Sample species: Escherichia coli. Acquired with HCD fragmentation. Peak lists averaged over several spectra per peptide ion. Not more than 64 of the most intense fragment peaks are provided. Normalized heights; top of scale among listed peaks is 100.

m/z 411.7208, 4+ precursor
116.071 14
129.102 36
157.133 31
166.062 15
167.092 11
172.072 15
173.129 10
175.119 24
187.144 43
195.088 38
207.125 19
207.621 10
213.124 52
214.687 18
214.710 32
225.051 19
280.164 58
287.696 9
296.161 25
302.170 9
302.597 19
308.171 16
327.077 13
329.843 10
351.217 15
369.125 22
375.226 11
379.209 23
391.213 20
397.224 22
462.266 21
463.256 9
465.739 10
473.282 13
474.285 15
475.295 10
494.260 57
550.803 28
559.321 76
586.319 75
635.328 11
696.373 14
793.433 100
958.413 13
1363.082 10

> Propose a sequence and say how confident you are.
#1 NGSTIAIGHPHPSTVR, firm

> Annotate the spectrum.
175.12 y1
462.27 y4
559.32 y5
280.16 y5^2
696.37 y6
793.43 y7
397.22 y7^2
494.26 y9^2
329.84 y9^3
550.80 y10^2
586.32 y11^2
391.21 y11^3
172.07 b2
635.33 b13^2
167.09 internal GH-CO
195.09 internal GH
302.17 internal STI
308.17 internal IGH
379.21 internal AIGH

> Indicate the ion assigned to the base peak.
m/z 793.433 is identified as y7, representing the last 7 residues (PHPSTVR), charge 1+.